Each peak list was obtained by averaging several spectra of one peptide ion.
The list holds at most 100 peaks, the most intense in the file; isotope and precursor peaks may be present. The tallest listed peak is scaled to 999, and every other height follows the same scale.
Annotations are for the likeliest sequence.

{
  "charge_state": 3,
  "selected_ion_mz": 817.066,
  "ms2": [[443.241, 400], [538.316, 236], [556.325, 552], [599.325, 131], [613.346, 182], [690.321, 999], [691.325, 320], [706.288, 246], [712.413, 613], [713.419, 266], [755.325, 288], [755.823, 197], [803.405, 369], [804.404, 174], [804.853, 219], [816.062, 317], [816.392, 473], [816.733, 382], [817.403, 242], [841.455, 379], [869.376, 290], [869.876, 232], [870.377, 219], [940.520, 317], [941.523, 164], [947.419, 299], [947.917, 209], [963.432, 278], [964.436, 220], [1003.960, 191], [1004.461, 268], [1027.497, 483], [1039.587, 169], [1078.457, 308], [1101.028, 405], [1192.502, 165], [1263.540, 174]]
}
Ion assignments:
690.321 y6
803.405 y7 +I
963.432 y8 +C[+57.0215]
1078.457 y9 +D
1192.502 y10 +N
1263.540 y11 +A
755.325 y13++ +VM[+15.9949]
804.853 y14++ +V
869.376 y15++ +E
947.419 y17++ +GV
1003.960 y18++ +L
443.241 b4
556.325 b5 +L
613.346 b6 +G
712.413 b7 +V
841.455 b8 +E
940.520 b9 +V
1039.587 b10 +V
538.316 b5-H2O
691.325 y6 isotope
713.419 b7 isotope
755.823 y13++ isotope
804.404 y7 isotope
869.876 y15++ isotope
870.377 y15++ 2nd isotope
941.523 b9 isotope
947.917 y17++ isotope
964.436 y8 isotope
1004.461 y18++ isotope
Shortlist:
1. LSELLGVEVVM[+15.9949]ANDC[+57.0215]IGEEVEK - 99%
Mods: oxidation on M11 and carbamidomethylation on C15
Intensity explained: 76%
Order not fixed by the main ion series: L1-L4, G17-K22

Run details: Biological source: Zea mays. How were the ions fragmented? By CID.